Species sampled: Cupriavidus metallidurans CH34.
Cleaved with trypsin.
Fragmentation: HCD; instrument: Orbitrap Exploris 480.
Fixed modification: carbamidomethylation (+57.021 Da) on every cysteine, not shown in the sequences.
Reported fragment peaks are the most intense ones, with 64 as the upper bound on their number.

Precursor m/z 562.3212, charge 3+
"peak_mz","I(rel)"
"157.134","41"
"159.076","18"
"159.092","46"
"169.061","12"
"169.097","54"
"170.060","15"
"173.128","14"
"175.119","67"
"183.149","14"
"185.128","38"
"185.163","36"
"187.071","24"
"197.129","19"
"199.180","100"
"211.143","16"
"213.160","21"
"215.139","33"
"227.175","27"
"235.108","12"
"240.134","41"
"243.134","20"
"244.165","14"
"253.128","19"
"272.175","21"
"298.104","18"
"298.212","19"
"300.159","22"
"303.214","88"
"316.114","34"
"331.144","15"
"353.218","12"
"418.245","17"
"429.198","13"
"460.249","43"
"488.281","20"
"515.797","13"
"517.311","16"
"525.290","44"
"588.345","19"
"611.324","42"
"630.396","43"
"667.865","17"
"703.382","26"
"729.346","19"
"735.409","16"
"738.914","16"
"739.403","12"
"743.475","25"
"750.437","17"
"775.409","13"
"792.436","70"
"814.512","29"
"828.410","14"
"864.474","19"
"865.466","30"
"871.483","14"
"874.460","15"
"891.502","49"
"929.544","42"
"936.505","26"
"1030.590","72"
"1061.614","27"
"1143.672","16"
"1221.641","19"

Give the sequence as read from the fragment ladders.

Neutral mass 1683.942 Da (precursor m/z 562.3212, 3+).

With water plus a proton (19.018) as the starting point, the y ladder from the C-terminus reads:
y1 175.119: +156.101 = R
y2 303.214: +128.095 = K
y3 418.245: +115.031 = D
y4 517.311: +99.066 = V
y5 630.396: +113.085 = L/I
y6 743.475: +113.079 = L/I
y7 814.512: +71.037 = A
y8 929.544: +115.032 = D
y9 1030.590: +101.046 = T
y10 1143.672: +113.082 = L/I
Step from the last y ion to MH+: 541.28 = a gap that this step does not resolve

Result: <gap 541.28>LTDALLVDKR, incomplete where a mass is shown. Read L as L or I.

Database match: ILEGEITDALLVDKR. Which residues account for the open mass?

ILEGE weighs 541.275, for the gap of 541.28.
The whole peptide comes to 1683.941 Da, against 1683.942 measured.

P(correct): 0.99
Assignments: 175.119 (y1 +R); 303.214 (y2 +K); 418.245 (y3 +D); 517.311 (y4 +V); 630.396 (y5 +L); 743.475 (y6 +L); 814.512 (y7 +A); 929.544 (y8 +D); 1030.590 (y9 +T); 515.797 (y9²⁺); 1143.672 (y10 +I); 227.175 (b2 +IL); 199.180 (a2); 298.104 (int. EGE-H2O); 298.212 (int. ALL); 316.114 (int. EGE); 429.198 (int. LEGE)
Probably co-isolated: IPAALCGIVGFKPTSR (3+), giving 211.143 (b2); 353.218 (b4); 460.249 (y4); 588.345 (y5); 792.436 (y7); 891.502 (y8); 1061.614 (y10); 1221.641 (y11)